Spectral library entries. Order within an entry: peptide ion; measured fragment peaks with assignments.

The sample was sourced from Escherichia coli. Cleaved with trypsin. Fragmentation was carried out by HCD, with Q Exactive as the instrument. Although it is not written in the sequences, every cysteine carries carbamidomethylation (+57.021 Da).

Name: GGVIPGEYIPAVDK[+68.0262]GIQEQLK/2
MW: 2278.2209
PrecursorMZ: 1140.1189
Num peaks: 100
101.071 15 imm Q
110.072 37
120.081 34
129.102 68 y1-H2O
130.086 15 y1-NH3
136.076 50 imm Y
140.118 17
147.113 23 y1
152.107 80
154.852 18
154.866 53
154.977 37
155.081 59 internal-PG
169.097 56 internal-PA
172.108 21
185.165 21
186.124 77 a3
211.145 15 internal-IP
212.103 31
214.119 662 b3
228.134 20
256.129 30
258.108 17 internal-QE
260.197 25 y2
268.165 31 internal-IPG
282.180 15 internal-IPA
283.177 28
284.124 402 internal-PGE
293.113 41 internal-EY
299.208 146 a4
301.149 21
311.171 72
327.202 98 b4
350.135 43 internal-GEY
368.194 17
371.229 18 y3-NH3
379.197 26
383.192 23 internal-PAVD
386.167 16 internal-QEQ
388.256 26 y3
397.208 43 internal-IPGE
419.193 162
424.255 20 b5
429.176 19
447.188 664 internal-PGEY
464.215 36
469.239 17
482.269 19
490.267 31
497.236 52
514.265 24
517.298 41 y4
532.277 277
542.262 50
560.272 382 internal-PGEYI
571.322 18
579.314 31 internal-PAVDK[+68.0262]
582.324 26 a7
610.320 58 b7
628.334 34 y5-NH3
632.303 16
636.336 25 internal-PAVDK[+68.0262]G
645.357 113 y5
657.321 18 internal-PGEYIP
660.298 54
673.352 24
674.309 22
697.389 56 y12²⁺
728.362 22
745.387 64 a8
749.418 48
750.431 19
755.364 21
756.385 14
758.444 29 y6
773.383 189 b8
787.395 16
815.461 113 y7
827.429 27
858.474 33 a9
868.446 16
877.480 38
886.466 113 b9
977.022 50 y17²⁺
1006.521 46
1011.584 162 y8
1126.612 137 y9
1134.579 42
1225.678 58 y10
1247.661 45
1296.710 37 y11
1375.765 33 y12-H2O
1376.749 51 y12-NH3
1393.770 999 y12
1506.852 97 y13
1669.919 56 y14
1671.896 18
1856.001 17
1953.044 126 y17
1955.968 19
ID confidence: very strong, 99%

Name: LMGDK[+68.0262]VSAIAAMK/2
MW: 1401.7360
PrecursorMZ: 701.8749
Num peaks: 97
101.072 18
104.053 164 imm M
110.072 58
120.081 28
124.112 60
127.051 11
128.736 12
129.103 107 y1-H2O
130.087 78 y1-NH3
136.076 21
140.311 10
143.081 12 internal-AA
147.113 178 y1
152.094 14
152.107 991
152.120 22
159.092 22
161.075 14 internal-MG-CO
169.119 16
169.134 999
169.148 24
173.128 77
175.119 51
189.069 14 internal-MG
197.129 21
199.181 16
201.123 22
203.066 12
215.139 21
217.082 11
217.115 15
217.137 735 a2
225.123 11
226.120 15
227.176 14
235.268 12
240.134 14
245.132 148 b2
256.165 22 internal-AIA
262.221 11
268.203 84 internal-K[+68.0262]V-CO
272.161 14 internal-SAI
278.153 174 y2
283.139 12
296.198 43 internal-K[+68.0262]V
302.153 27 b3
304.096 51 internal-MGD
312.153 76 internal-DK[+68.0262]
321.122 15
325.186 15
327.203 14 internal-AIAA
328.223 14
329.182 13
343.198 49 internal-SAIA
349.190 148 y3
351.167 24
369.177 384 internal-GDK[+68.0262]
383.227 15 internal-K[+68.0262]VS
386.240 12
396.222 60
411.222 14 internal-DK[+68.0262]V
414.233 115
417.182 18 b4
420.227 279 y4
422.242 22
468.244 52 internal-GDK[+68.0262]V
471.746 12
482.262 16
493.790 17 y9²⁺
500.215 101 internal-MGDK[+68.0262]
513.302 44
533.312 156 y5
545.274 20
552.573 14
571.293 26 y11-NH3²⁺
585.307 22
599.284 44
604.352 101 y6
608.306 15
626.316 25
645.332 45 y12²⁺
691.380 644 y7
704.374 20
721.388 25
739.393 16
790.449 388 y8
803.908 15
810.433 22
870.439 15 b8
881.460 21
951.489 48
986.572 78 y9
987.561 53
1101.581 58
1102.613 21
1158.621 346 y11
1289.648 17 y12
ID confidence: very strong, 99%

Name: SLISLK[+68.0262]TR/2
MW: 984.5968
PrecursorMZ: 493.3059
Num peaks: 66
102.056 11
110.072 112
120.081 21
128.107 13
129.102 41
130.086 11
141.103 22
147.113 40
152.107 479
158.093 13 y1-NH3
160.066 11
169.098 19
169.134 45
173.129 932 a2
173.151 12
175.119 142 y1
183.113 48 b2-H2O
199.181 10
201.105 11
201.124 433 b2
211.108 11
215.139 10
228.134 11
245.076 11
259.141 13 y2-NH3
260.199 11
268.164 33
276.166 68 y2
288.205 13
296.199 14 b3-H2O
298.175 29 internal-K[+68.0262]T
310.213 15 internal-LK[+68.0262]
311.171 36
314.207 34 b3
326.171 37
355.207 16
355.708 43
359.241 18
365.219 10
367.235 17
383.229 18 b4-H2O
397.244 37 b7-H2O²⁺
401.237 11 b4
423.187 12
440.211 11
440.779 11 y7-H2O²⁺
455.261 54 y3-NH3
458.310 15
472.287 159 y3
476.301 70
572.355 83
585.373 195 y4
629.358 17
654.389 12 y5-H2O
672.404 999 y5
672.505 18
681.893 10
692.389 16
696.803 11
709.411 70
767.474 14 y6-H2O
785.487 519 y6
808.474 35
809.478 40
922.564 42
986.149 11
ID confidence: very strong, 99%

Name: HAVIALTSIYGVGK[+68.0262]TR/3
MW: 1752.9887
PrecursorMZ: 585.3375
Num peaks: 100
101.072 10
110.072 128 imm H
119.049 49
120.081 130
129.103 90 internal-GV-CO
136.076 772 imm Y
136.085 17
147.113 41
148.076 13
152.107 532
153.066 51
157.097 35 internal-GV
157.132 11
158.092 12 y1-NH3
169.134 22
171.076 43
173.129 66 internal-SI-CO
175.119 154 y1
181.108 20 a2
183.113 11 internal-SI-H2O
185.165 53 internal-VI-CO
193.097 13 internal-YG-CO
197.129 20 internal-LT-H2O
199.107 20
201.124 37 internal-SI
209.104 132 b2
213.159 12 internal-VI
215.140 11 internal-LT
221.093 80 internal-YG
227.103 49
239.115 19
244.164 12
245.092 16
246.651 11 b5²⁺
249.160 36
254.150 44 internal-GK[+68.0262]
259.140 54 y2-NH3
263.140 15
266.149 15
268.167 14
276.166 66 y2
290.161 50 b3-H2O
303.193 71 b6²⁺
308.171 117 b3
334.178 11 internal-IYG
337.188 13
344.711 133 b7-H2O²⁺
353.219 18 internal-VGK[+68.0262]
353.715 39 b7²⁺
374.227 11
377.190 15
379.221 213
388.227 146 b8-H2O²⁺
393.219 27
410.238 19 internal-GVGK[+68.0262]
416.221 14 y7-NH3²⁺
421.257 116 b4
424.733 40 y7²⁺
444.771 32 b9-H2O²⁺
464.299 18 a5
465.311 12
472.288 58 y3
478.242 14
492.293 563 b5
492.367 14
506.311 18
511.249 14
512.282 34 y4-NH3
529.227 14
529.309 574 y4
533.283 14
577.381 19 a6
605.378 261 b6
628.379 185 y5
634.329 20
650.359 15
662.373 17
668.370 34 y6-NH3
685.400 999 y6
685.505 13
688.414 145 b7-H2O
705.376 12
706.428 88 b7
713.451 12
718.879 20
719.383 20
747.436 13
757.438 246
775.446 257 b8-H2O
793.457 142 b8
799.445 12
830.448 11 y7-H2O
831.437 21 y7-NH3
848.464 768 y7
888.529 113 b9-H2O
906.536 21 b9
961.532 48
1048.566 43 y9
1049.590 18
1069.598 10 b10
ID confidence: very strong, 99%

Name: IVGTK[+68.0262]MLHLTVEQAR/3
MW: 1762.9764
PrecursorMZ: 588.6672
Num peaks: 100
102.055 24 imm E
104.054 24 imm M
110.072 280 imm H
120.081 354
129.102 112 internal-VG-CO
130.065 20
130.087 21
136.076 218
143.118 34
147.113 101
152.107 966
152.120 27
154.086 25
156.077 25
157.098 23 internal-VG
157.133 156
158.093 60 y1-NH3
168.103 21
169.134 150
171.112 30
173.129 22 internal-TV-CO
175.119 293 y1
185.129 107
185.148 31
185.165 999 a2
187.144 65 internal-LT-CO
201.123 33 internal-TV
213.160 249 b2
215.139 77 internal-LT
219.150 54
223.155 32 internal-LH-CO
235.107 168
240.134 83 internal-VGT-H2O
242.150 21
246.156 33 y2
251.150 95 internal-LH
252.171 23 b3-H2O
258.146 23 internal-VGT
266.150 22
288.203 72
298.177 63 internal-TK[+68.0262]
303.177 20
328.169 24 internal-K[+68.0262]M
332.196 29
334.188 21
336.670 29
337.188 326 internal-GTK[+68.0262]-H2O
355.199 215 internal-GTK[+68.0262]
370.143 31
374.215 83 y3
380.153 30
391.210 31
421.189 24
439.204 26
450.244 100
477.263 103 y8²⁺
486.237 94 internal-GTK[+68.0262]M
503.259 106 y4
524.284 28
532.304 33
545.298 21
571.327 22
581.309 22
592.233 91
599.319 100 y10²⁺
602.321 98 y5
625.326 115
651.320 24
653.297 21
672.330 90
697.386 106 y11²⁺
703.373 417 y6
708.381 27
710.394 81
717.385 59
736.381 113
747.380 148
747.905 93 y12²⁺
754.409 34
765.396 20
767.413 149 y13-H2O²⁺
776.420 579 y13²⁺
808.447 22
815.442 63
816.335 22
816.460 467 y7
816.945 28 y14-H2O²⁺
821.450 28
825.956 165 y14²⁺
846.452 90
849.457 81
908.477 27
932.472 24
953.518 492 y8
990.457 25
993.519 118
1064.551 68
1066.601 246 y9
1112.605 22
1197.640 127 y10
ID confidence: very strong, 99%

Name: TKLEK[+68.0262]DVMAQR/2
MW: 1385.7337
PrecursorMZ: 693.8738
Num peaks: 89
101.071 23 imm Q
101.720 13
110.072 54
116.058 17
120.081 14
128.624 32
128.734 12
129.095 15
129.102 999
136.076 105
140.107 26
147.113 30
152.107 273
158.092 12 y1-NH3
169.134 42
175.119 163 y1
177.102 12
181.097 35
183.077 11
183.113 11
183.150 26
185.129 42
185.164 10
186.124 25
195.114 34
197.166 44
200.103 39 internal-AQ
203.103 13
212.139 117 b2-H2O
213.123 30 b2-NH3
215.139 46 internal-LE-CO
230.150 387 b2
241.155 11
243.134 25 internal-LE
252.172 27
270.181 88
283.140 13
286.151 30 y2-NH3
292.131 11
301.151 14
303.178 67 y2
308.160 24 internal-EK[+68.0262]-H2O
308.198 26
312.156 36 internal-K[+68.0262]D
325.224 98 b3-H2O
326.171 13 internal-EK[+68.0262]
343.234 162 b3
357.190 27 y3-NH3
374.214 122 y3
399.223 57
421.246 14 internal-LEK[+68.0262]-H2O
423.189 28 internal-EK[+68.0262]D-H2O
439.257 32 internal-LEK[+68.0262]
441.200 12 internal-EK[+68.0262]D
454.266 12 b4-H2O
458.241 14 y7²⁺
472.276 48 b4
488.236 10
497.311 14
505.254 140 y4
522.254 13
554.284 12 internal-LEK[+68.0262]D
561.293 26
572.313 11
579.300 12 y9²⁺
595.345 11
604.323 251 y5
643.351 139 y10²⁺
648.350 11
668.399 32 b5
672.358 13
684.873 55 p-H2O²⁺
719.350 292 y6
730.384 13
783.426 29 b6
859.429 35
882.503 13
883.396 11
915.288 13
915.471 310 y7
972.525 43
973.513 12
1026.496 53 y8-H2O
1044.516 439 y8
1084.571 11 b9
1093.533 55
1121.594 10
1157.599 672 y9
1186.647 14
ID confidence: very strong, 99%